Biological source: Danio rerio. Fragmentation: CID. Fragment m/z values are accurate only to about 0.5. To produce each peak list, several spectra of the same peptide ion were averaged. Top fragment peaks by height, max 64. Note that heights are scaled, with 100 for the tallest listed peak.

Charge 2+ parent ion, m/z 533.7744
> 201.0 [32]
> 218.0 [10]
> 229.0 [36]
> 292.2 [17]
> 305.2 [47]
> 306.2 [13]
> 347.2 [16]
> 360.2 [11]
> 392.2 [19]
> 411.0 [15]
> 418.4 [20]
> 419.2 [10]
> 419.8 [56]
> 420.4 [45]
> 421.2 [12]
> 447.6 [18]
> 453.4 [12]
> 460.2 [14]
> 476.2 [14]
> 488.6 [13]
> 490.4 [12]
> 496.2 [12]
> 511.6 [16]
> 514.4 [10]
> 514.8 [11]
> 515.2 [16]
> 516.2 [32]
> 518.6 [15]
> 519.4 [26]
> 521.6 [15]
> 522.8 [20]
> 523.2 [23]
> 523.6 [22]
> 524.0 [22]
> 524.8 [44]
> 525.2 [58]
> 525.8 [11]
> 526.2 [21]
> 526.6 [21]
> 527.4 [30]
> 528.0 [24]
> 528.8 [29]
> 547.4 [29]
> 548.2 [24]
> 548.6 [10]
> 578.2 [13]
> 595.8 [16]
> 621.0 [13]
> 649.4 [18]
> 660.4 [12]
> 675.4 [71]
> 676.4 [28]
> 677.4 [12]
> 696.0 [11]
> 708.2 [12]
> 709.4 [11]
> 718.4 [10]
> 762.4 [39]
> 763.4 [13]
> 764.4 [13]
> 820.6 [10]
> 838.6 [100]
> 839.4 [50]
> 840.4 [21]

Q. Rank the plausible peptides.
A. DLYQELSAK - 0.99

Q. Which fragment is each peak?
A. 838.6 [y7], 675.4 [y6], 525.2 [prec-H2O^2], 419.8 [y7^2], 839.4 [y7 M+1], 305.2 [y3], 762.4 [b6], 229.0 [b2], 547.4 [y5], 676.4 [y6 M+1], 418.4 [y4], 392.2 [b3], 649.4 [b5], 763.4 [b6 M+1]

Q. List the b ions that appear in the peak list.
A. b2, b3, b5 and b6.

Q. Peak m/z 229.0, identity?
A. The peak at m/z 229.0 is the ion b2, which here means the first 2 residues (DL), charge 1+.

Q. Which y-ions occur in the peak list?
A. y3, y4, y5, y6 and y7.